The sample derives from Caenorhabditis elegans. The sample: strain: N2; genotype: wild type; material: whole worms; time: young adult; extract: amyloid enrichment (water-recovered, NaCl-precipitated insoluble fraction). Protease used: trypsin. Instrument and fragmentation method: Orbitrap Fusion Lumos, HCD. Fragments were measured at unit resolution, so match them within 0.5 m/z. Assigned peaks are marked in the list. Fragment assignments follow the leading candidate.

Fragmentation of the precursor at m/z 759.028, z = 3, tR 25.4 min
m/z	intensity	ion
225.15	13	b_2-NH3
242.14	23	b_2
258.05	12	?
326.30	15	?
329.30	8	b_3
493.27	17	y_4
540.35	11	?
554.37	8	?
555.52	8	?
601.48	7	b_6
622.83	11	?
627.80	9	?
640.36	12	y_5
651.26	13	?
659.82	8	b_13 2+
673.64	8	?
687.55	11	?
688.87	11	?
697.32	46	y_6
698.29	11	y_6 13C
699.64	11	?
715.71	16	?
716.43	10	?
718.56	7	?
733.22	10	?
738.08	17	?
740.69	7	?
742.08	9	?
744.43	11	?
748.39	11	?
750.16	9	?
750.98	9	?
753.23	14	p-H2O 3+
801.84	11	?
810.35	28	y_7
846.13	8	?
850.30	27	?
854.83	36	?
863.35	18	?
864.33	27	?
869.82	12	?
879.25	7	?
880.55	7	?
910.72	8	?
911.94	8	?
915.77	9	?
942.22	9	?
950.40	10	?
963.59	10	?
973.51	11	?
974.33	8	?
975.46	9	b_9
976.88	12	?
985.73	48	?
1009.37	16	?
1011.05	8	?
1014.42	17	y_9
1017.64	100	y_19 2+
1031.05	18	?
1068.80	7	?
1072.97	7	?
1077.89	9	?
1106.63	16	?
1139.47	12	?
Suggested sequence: LQSGTNRFASQAGM(ox)IGFGTC(cam)R
Probability correct: 0.99
Mods: oxidation on M14 and carbamidomethylation on C20; Chemical formula: C94H151N31O31S2; Matched intensity: 33%; Protein match: Protein unc-87 (unc-87, P37806); Position in protein: 474-494